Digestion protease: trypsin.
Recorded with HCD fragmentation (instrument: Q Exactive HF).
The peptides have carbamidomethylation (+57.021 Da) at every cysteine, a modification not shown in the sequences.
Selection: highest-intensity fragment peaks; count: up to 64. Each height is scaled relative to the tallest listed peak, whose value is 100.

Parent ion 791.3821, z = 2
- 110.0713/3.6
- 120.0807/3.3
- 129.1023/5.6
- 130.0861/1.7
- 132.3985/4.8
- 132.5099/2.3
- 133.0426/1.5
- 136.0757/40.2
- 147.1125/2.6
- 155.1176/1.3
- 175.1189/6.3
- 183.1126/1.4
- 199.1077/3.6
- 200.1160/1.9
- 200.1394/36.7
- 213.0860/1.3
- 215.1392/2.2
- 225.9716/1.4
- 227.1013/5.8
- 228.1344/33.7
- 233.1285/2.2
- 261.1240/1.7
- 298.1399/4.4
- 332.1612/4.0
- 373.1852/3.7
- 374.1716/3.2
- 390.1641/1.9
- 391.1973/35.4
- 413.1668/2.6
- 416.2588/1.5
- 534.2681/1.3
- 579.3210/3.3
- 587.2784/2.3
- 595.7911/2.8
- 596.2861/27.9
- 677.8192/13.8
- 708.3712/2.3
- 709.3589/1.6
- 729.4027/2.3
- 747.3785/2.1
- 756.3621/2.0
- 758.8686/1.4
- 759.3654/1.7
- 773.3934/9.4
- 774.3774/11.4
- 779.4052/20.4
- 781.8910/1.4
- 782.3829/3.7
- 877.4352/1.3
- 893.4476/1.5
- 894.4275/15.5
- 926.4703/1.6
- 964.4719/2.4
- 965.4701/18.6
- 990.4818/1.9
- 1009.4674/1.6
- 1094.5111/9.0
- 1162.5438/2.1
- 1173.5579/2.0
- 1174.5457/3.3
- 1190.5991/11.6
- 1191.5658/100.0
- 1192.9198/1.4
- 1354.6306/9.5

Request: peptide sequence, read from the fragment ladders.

The 2+ precursor at m/z 791.3821 corresponds to a neutral mass of 1580.750 Da.

y series read C-terminus first; origin at water plus a proton (19.018):
y1 175.1189: +156.1011 = R
y3 416.2588: +241.1399 = possibly L/I + Q (order not shown)
y4 579.3210: +163.0622 = Y
y5 708.3712: +129.0502 = E
y6 779.4052: +71.0340 = A
y7 894.4275: +115.0223 = maybe D
y8 965.4701: +71.0426 = A
y9 1094.5111: +129.0410 = E
y10 1191.5658: +97.0547 = P
y11 1354.6306: +163.0648 = Y
What is left from the last y ion to MH+: 227.13 = possibly A + R, or L/I + N, or Q + V (order not shown)

b-ion series, N-terminus onward, starting at 1.007 (a proton):
b2 228.1344: +227.1271 = possibly A + R, or L/I + N, or Q + V (order not shown)
b3 391.1973: +163.0629 = Y

Reading, N- to C-terminus: (227.1271 Da)YPEA(115.0223 Da)AEY(241.1399 Da)R (unresolved stretches are given as masses).

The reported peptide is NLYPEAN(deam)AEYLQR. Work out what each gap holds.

227.1271 Da is NL, whose residues add up to 227.127.
115.0223 Da is N(deam), whose residues add up to 115.027.
241.1399 Da is LQ, whose residues add up to 241.143.
Total: 1580.747 Da calculated, 1580.750 Da from the precursor.

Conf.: secure, 99%
What each peak is: {"immonium Y": 136.0757, "y1": 175.1189, "int. PE-CO": 199.1077, "a2": 200.1394, "int. PE": 227.1013, "b2": 228.1344, "int. YP-CO": 233.1285, "int. YP": 261.1240, "int. PEA": 298.1399, "b3-H2O": 373.1852, "b3-NH3": 374.1716, "int. YPE": 390.1641, "b3": 391.1973, "int. PEAN(deam)": 413.1668, "y3": 416.2588, "y4": 579.3210, "y10-H2O++": 587.2784, "y10++": 596.2861, "y11++": 677.8192, "y5": 708.3712, "y6": 779.4052, "precursor-H2O++": 782.3829, "y7": 894.4275, "y8": 965.4701, "y9": 1094.5111, "y10-H2O": 1173.5579, "y10-NH3": 1174.5457, "y10": 1191.5658, "y11": 1354.6306}